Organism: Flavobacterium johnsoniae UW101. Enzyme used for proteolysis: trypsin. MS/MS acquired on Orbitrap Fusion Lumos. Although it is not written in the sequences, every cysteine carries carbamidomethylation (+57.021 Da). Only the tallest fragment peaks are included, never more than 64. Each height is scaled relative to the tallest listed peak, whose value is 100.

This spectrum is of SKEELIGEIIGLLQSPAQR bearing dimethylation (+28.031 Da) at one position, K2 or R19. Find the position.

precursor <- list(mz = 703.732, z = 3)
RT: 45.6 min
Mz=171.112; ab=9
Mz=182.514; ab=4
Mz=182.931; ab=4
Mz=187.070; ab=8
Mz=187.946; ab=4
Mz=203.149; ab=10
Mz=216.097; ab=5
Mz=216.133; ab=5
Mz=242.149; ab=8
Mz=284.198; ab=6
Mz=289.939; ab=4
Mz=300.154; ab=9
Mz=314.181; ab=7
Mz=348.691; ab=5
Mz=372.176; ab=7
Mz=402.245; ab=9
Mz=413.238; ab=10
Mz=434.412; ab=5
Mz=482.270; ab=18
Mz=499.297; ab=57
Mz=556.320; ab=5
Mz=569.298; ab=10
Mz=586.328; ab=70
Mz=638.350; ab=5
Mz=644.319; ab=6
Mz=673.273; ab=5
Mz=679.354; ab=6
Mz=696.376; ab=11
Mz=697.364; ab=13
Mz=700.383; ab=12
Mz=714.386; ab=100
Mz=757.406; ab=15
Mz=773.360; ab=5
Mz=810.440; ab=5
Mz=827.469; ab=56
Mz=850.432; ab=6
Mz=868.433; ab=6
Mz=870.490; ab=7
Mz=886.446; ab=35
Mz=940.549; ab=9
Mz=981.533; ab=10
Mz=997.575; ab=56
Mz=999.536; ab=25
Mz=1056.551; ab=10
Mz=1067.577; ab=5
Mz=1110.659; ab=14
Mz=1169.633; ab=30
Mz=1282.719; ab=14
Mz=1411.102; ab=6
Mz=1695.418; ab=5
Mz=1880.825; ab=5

Take y4 at 499.297, y5 at 586.328 and y6 at 714.386: this evidence fits R19 and not K2. Site assignment: R19 (SKEELIGEIIGLLQSPAQR(me2)).

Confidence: 90%
Fragment ions:
mz,ion
171.112,IG internal
187.070,GE internal
203.149,y1
216.097,QS internal
216.133,b2
242.149,LQ internal
284.198,LIG internal
300.154,IGE internal
314.181,y2-NH3
348.691,y6-H2O²⁺
372.176,EEL internal
402.245,y3
413.238,ELIG internal
482.270,y4-NH3
499.297,y4
586.328,y5
696.376,y6-H2O
697.364,y6-NH3
700.383,b6
714.386,y6
757.406,b7
810.440,y7-NH3
827.469,y7
868.433,b8-H2O
886.446,b8
940.549,y8
997.575,y9
999.536,b9
1110.659,y10
1169.633,b11
1282.719,b12